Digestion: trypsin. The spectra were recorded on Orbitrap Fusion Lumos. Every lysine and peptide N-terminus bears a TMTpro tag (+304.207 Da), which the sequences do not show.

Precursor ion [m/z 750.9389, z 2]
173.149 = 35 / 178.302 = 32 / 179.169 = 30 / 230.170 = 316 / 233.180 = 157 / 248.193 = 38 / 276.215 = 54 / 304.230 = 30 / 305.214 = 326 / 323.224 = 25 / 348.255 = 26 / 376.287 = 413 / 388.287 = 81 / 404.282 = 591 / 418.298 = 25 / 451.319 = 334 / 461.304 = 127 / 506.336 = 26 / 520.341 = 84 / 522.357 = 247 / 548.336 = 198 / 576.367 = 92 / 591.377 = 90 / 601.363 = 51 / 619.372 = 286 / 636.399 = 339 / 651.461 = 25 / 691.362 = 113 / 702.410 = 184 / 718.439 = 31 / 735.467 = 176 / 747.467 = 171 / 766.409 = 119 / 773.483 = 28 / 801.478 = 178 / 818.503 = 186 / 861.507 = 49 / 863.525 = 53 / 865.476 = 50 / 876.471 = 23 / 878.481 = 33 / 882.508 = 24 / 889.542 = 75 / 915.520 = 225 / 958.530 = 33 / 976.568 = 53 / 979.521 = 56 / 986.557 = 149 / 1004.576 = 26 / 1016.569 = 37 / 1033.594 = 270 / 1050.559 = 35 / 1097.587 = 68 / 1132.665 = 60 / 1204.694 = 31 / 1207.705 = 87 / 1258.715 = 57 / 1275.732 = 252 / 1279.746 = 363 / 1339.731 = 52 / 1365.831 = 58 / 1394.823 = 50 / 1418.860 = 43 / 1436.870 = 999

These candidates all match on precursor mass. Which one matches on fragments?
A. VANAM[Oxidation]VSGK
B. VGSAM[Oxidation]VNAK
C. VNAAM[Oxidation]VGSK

VGSAM[Oxidation]VNAK (B).

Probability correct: 99%
What each peak is: 305.214 tag ion, 376.287 a1, 404.282 b1, 451.319 y1, 461.304 b2, 520.341 a3, 522.357 y2, 548.336 b3, 591.377 a4, 601.363 b4-H2O, 619.372 b4, 636.399 y3, 702.410 b5-CH4SO, 718.439 y4-NH3, 735.467 y4, 766.409 b5, 801.478 b6-CH4SO, 818.503 y5-CH4SO, 865.476 b6, 882.508 y5, 889.542 y6-CH4SO, 915.520 b7-CH4SO, 976.568 y7-CH4SO, 979.521 b7, 986.557 b8-CH4SO, 1033.594 y8-CH4SO, 1050.559 b8, 1097.587 y8